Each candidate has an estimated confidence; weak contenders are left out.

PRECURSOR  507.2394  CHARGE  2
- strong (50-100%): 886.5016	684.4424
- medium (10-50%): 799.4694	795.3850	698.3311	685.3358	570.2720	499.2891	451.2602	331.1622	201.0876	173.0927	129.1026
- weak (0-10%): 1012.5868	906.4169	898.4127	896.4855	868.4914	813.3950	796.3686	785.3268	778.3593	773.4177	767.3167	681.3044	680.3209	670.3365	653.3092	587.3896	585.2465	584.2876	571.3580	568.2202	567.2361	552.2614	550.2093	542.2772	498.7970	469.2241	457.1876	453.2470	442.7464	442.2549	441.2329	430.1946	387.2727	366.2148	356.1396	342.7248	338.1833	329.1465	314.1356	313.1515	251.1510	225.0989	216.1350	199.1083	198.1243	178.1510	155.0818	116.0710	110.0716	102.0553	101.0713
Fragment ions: Q immonium 101.07 | E immonium 102.06 | H immonium 110.07 | y1 116.07 | a2 173.09 | b2 201.09 | b3 329.15 | internal SHL 338.18 | internal MSH 356.14 | y3 366.21 | b4 430.19 | y4 453.25 | internal TMSH 457.19 | internal MSHL 469.22 | y5 584.29 | y6 685.34 | b7-H2O 767.32 | b7 785.33 | y7-H2O 795.39 | y7-NH3 796.37 | y7 813.40 | b8 898.41
Hits:
1. AEQTMSHLP (99%)
Modified residues: none | Calculated mass: 1012.4648 Da | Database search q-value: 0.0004
Probable co-eluting peptide: KSDPSIVRL, charge 2, m/z 507.80; its peaks: b2 216.14 | b3 331.16 | y3 387.27 | y5 587.39 | y6 684.44 | y7 799.47 | y8 886.50

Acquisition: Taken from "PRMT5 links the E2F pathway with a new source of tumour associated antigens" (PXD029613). Species sampled: Homo sapiens. Immunopeptidomics of HLA class I peptides from HCT116 colon cancer cells treated with the PRMT5 inhibitor T1-44 or DMSO vehicle. The aim is to find retained-intron-derived peptides presented on MHC class I after PRMT5 inhibition. Which protease was used? None; the peptides were measured undigested. The instrument was Orbitrap Fusion Lumos.